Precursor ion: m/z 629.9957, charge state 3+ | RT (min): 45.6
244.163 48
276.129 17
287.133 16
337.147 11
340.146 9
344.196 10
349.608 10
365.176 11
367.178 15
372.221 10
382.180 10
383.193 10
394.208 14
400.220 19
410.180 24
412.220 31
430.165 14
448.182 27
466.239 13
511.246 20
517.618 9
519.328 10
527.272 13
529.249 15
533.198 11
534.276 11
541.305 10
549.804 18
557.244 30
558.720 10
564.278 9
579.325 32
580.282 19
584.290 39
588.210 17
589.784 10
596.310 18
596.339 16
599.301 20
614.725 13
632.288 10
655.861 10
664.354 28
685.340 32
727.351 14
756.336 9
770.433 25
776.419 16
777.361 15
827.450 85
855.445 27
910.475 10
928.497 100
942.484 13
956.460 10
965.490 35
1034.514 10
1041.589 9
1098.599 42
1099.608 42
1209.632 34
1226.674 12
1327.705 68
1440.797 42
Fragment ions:
mz,ion
244.163,y2
519.328,y4
770.433,y7
827.450,y8
928.497,y9
1041.589,y10
1098.599,y11
549.804,y11(2+)
1226.674,y12
1327.705,y13
664.354,y13(2+)
1440.797,y14
448.182,b4
685.340,b14(2+)
910.475,y9-H2O
1209.632,y12-NH3
776.419,y15-NH3(2+)
430.165,b4-H2O
942.484,b9-H2O
287.133,int. TQG
400.220,int. LTQG
1099.608,y11 M+1
Top hit: GDFQLTQGLTGGGHFKPK
Match probability: 99%
PTMs: none
Monoisotopic mass: 1886.9639 Da
Share of listed intensity explained: 52%
Bonds covered: 10 of 17
Residues the ladder does not order: G1-Q4, G12-H14, F15-K16, P17-K18

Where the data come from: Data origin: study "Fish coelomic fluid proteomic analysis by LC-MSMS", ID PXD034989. Proteins were digested with trypsin. The mass spectrometer used for acquisition was timsTOF Pro.